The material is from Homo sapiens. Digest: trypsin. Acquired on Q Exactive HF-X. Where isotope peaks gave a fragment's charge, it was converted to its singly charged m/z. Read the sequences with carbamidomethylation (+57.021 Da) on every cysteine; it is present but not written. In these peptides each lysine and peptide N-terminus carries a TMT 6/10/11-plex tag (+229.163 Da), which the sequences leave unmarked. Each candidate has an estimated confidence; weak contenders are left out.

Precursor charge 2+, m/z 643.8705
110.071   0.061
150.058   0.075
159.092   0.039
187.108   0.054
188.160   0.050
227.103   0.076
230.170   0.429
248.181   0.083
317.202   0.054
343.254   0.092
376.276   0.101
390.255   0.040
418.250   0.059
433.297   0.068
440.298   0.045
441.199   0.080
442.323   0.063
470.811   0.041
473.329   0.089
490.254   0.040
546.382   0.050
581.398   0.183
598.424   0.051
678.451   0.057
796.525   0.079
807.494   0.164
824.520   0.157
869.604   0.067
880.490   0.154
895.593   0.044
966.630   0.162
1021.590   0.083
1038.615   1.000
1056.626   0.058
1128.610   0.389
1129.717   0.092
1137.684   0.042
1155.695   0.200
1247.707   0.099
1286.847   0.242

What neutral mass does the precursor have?
The neutral mass is 1285.726 Da, from (m/z − 1.00728) × 2.

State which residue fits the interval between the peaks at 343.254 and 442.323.
The peaks are 99.069 apart, matching valine (V) with residue mass 99.068.

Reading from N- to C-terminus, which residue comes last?
It is methionine (M).

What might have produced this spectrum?
LVRPEVDVM, 0.99

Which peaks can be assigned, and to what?
b(7) 1038.615
tag ion 230.170
b(3)-NH3 581.398
b(5)-NH3 807.494
b(5) 824.520
b(1) 343.254
b(7)-NH3 1021.590
internal PEVD 441.199
a(5) 796.525
y(1) 150.058
b(2) 442.323
b(4)-NH3 678.451
b(3) 598.424
b(8) 1137.684